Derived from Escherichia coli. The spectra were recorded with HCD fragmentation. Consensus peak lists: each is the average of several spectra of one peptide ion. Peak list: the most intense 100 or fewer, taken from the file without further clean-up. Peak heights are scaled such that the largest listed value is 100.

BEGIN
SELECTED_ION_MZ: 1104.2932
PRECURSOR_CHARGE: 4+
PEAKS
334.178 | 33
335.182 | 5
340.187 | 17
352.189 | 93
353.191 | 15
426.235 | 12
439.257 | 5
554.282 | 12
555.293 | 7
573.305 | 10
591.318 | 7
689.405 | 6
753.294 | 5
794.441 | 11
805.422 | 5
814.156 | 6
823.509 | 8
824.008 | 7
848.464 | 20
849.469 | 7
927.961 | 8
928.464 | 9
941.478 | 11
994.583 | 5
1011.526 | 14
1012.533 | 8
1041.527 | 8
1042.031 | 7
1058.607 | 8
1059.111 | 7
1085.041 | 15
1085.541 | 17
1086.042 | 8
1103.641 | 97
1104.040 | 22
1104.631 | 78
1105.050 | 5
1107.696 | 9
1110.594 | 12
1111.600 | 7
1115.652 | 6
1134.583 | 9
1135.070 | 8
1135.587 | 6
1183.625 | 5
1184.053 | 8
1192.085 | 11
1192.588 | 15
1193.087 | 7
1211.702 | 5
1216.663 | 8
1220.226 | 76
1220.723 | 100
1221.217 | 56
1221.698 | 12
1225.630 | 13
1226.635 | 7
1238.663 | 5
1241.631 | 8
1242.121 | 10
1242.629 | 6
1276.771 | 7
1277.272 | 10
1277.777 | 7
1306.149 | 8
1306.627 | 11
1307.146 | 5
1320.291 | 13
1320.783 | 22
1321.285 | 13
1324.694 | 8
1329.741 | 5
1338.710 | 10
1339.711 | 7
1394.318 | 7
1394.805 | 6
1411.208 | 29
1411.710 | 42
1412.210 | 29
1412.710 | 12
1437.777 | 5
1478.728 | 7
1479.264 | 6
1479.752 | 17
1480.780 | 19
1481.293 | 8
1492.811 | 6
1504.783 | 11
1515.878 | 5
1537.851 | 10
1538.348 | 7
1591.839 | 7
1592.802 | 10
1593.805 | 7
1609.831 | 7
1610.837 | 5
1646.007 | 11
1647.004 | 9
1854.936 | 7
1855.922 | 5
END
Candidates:
#1 IAPIFFN(deam)TMEDAGALPIEVDVSN(deam)LNMGDVIDVYPYKGEVR (prob. 0.90)
Elemental formula: C199H305N45O64S2; Explained intensity: 19%; Cleavages seen: 12 of 39; Protein: Aconitate hydratase B (acnB, P36683); Protein positions: 278-317; Order not fixed by the main ion series: I1-F6, N7-L15, P16-I17, E18-D20, V21-L24, N25-M26, G27-D28, P34-R40
Fragment annotation: y7+ = 848.46; y8+ = 1011.53; y9+ = 1110.59; y10+ = 1225.63; y11+ = 1338.71; y12+ = 1437.78; y14+ = 1609.83; y14++ = 805.42; y16+ = 1854.94; y16++ = 927.96; y20++ = 1135.07; y23++ = 1306.63; y25+++ = 941.48; b6+ = 689.41; b15+ = 1592.80; y14-H2O+ = 1591.84; y21-NH3++ = 1184.05; int(PIE) = 340.19; int(PIEV) = 439.26; int(PIEVD) = 554.28; int(PIEVD) isotope = 555.29; y7+ isotope = 849.47; y16++ isotope = 928.46; y8+ isotope = 1012.53; y9+ isotope = 1111.60; y20++ isotope = 1135.59; y10+ isotope = 1226.64; y23++ isotope = 1307.15; y11+ isotope = 1339.71; b15+ isotope = 1593.81; y14+ isotope = 1610.84; y16+ isotope = 1855.92